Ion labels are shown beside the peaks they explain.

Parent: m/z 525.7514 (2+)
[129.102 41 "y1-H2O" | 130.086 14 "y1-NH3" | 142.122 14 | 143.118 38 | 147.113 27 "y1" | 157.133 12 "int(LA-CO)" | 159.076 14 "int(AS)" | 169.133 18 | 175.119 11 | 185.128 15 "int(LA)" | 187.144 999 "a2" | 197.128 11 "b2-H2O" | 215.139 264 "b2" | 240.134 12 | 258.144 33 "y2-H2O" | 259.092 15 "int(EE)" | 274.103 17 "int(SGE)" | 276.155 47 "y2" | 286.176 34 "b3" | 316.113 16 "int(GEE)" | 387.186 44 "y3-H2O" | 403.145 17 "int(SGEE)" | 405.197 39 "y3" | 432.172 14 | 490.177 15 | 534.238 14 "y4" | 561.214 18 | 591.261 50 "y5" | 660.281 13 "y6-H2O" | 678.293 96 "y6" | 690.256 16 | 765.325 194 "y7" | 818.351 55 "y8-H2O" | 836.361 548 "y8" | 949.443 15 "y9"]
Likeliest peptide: TLASSGEEEK, 99%
Precursor error: +0.5 ppm; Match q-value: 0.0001; Measured neutral mass: 1049.488 Da

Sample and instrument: This sample is of Marchantia polymorpha origin. The digest was prepared with trypsin. MS instrument: Orbitrap Exploris 480 | fragmentation: HCD.